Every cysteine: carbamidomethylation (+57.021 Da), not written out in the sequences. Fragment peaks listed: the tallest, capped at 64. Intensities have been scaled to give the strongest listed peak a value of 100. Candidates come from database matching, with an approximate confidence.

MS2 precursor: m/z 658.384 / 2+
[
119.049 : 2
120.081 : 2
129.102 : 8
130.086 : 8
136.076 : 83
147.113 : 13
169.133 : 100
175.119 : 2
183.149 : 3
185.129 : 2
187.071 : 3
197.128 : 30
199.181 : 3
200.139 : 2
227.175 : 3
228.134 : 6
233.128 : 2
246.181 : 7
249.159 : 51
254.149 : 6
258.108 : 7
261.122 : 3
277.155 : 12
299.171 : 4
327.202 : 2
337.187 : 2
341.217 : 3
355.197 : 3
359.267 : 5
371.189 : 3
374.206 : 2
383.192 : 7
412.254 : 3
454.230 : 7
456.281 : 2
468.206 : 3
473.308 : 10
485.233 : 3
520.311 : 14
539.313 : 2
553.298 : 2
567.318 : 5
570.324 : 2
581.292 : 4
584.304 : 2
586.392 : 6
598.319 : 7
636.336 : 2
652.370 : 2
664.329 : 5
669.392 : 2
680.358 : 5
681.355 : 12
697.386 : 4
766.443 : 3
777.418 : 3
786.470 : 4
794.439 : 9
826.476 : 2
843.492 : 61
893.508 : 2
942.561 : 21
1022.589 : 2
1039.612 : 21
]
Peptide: LYPVGEALNLVK
ID confidence: confident, 99%
Modifications: none
Formula: C62H102N14O17
Monoisotopic mass: 1314.7547 Da
From protein: Large ribosomal subunit protein uL1 (rplA, Q7WRE2)
Location: 20-31
Species: Bordetella bronchiseptica
What each peak is: internal PV-CO (169.133), imm(Y) (136.076), y8 (843.492), a2 (249.159), internal PV (197.128), y9 (942.561), y10 (1039.612), y10^2 (520.311), y1 (147.113), b2 (277.155), y4 (473.308), y1-NH3 (130.086), y1-H2O (129.102), internal PVGE (383.192), internal PVGEA (454.230), internal GEA (258.108), y2 (246.181), internal PVG (254.149), internal LN (228.134), y5 (586.392), y3 (359.267), internal ALN (299.171), y7 (786.470), internal ALNL (412.254), internal LNL (341.217), internal YP (261.122), internal GEAL (371.189), internal GE (187.071), internal AL (185.129), internal LN-CO (200.139), internal NLV (327.202), y4-NH3 (456.281), b3 (374.206), internal YP-CO (233.128), y10-NH3 (1022.589)

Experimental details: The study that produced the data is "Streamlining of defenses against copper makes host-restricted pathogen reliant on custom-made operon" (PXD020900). Sample species: Bordetella bronchiseptica. Experimental condition: material: cells; medium: Stainer-Scholte medium. Digestion enzyme: trypsin. The measurements were made on Q Exactive.